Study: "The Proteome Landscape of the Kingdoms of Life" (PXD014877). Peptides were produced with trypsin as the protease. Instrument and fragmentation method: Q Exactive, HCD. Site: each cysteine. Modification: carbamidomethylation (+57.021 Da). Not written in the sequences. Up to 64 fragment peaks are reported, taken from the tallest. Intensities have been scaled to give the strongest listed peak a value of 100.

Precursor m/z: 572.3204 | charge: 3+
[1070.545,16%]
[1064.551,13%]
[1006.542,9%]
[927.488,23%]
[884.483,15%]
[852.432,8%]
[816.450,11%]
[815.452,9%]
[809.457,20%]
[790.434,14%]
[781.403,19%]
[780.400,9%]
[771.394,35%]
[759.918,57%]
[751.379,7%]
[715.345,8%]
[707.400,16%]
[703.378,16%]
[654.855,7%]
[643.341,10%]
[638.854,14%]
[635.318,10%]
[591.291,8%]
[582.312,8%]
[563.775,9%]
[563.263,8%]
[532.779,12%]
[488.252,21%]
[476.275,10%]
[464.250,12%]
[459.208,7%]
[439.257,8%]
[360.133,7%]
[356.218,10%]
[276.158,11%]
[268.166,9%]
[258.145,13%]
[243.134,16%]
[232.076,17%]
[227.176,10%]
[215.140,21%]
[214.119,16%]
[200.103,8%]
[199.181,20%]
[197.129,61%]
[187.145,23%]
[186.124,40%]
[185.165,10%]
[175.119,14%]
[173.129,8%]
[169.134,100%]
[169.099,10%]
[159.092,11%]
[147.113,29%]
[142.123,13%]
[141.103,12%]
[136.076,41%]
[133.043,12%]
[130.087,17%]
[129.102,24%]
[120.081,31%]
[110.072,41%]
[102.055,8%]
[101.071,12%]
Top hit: PVLEIVHHNTVSLEK
Confidence: very high
Other contenders: none
PTMs: none; Chemical formula: C77H127N21O23; Intensity explained: 50%; Bonds covered: 11 of 14; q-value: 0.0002
Assigned peaks: [(102.055, "imm E"), (110.072, "imm H"), (129.102, "y1-H2O"), (130.087, "y1-NH3"), (147.113, "y1"), (169.134, "a2"), (197.129, "b2"), (215.140, "int(LE-CO)"), (243.134, "int(LE)"), (258.145, "y2-H2O"), (276.158, "y2"), (356.218, "int(LEI)"), (439.257, "b4"), (464.250, "y8++"), (476.275, "y4"), (532.779, "y9++"), (582.312, "y10++"), (638.854, "y11++"), (654.855, "b12-H2O++"), (703.378, "y12++"), (759.918, "y13++"), (790.434, "y7"), (809.457, "y14++"), (927.488, "y8"), (1064.551, "y9")]